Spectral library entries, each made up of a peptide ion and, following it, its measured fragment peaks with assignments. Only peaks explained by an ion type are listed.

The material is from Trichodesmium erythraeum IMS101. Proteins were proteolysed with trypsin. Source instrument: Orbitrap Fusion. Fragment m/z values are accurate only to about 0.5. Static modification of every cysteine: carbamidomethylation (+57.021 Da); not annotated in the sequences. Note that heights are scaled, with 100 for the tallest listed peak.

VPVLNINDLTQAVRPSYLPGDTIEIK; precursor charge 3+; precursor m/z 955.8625
    (129.1 | 16) = y1-H2O
    (136.0 | 14) = Imm-Y
    (147.2 | 25) = y1
    (169.1 | 50) = a2
    (197.2 | 92) = b2
    (260.2 | 49) = y2
    (296.2 | 25) = b3
    (381.3 | 19) = a4
    (409.3 | 39) = b4
    (523.3 | 22) = b5
    (603.4 | 34) = y5
    (604.4 | 14) = y5 iso1
    (872.4 | 54) = y8
    (873.4 | 22) = y8 iso1
    (944.5 | 22) = y17²⁺
    (985.5 | 19) = y9
    (1059.0 | 46) = y19²⁺
    (1079.6 | 13) = b10
    (1116.0 | 40) = y20²⁺
    (1172.5 | 37) = y21²⁺
    (1229.6 | 100) = y22²⁺
    (1286.1 | 50) = y23²⁺
    (1335.5 | 34) = y24²⁺
Confidence: 99%

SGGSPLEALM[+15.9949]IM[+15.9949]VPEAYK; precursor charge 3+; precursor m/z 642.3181
    (136.0 | 22) = Imm-Y
    (145.0 | 19) = b2
    (147.0 | 27) = y1
    (381.2 | 24) = y3
    (481.2 | 24) = b6-H2O
    (557.1 | 23) = y9²⁺
    (607.2 | 100) = y5
    (706.4 | 49) = y6
    (707.4 | 23) = y6 iso1
    (770.3 | 22) = y13²⁺
    (812.4 | 28) = b9
Confidence: 99%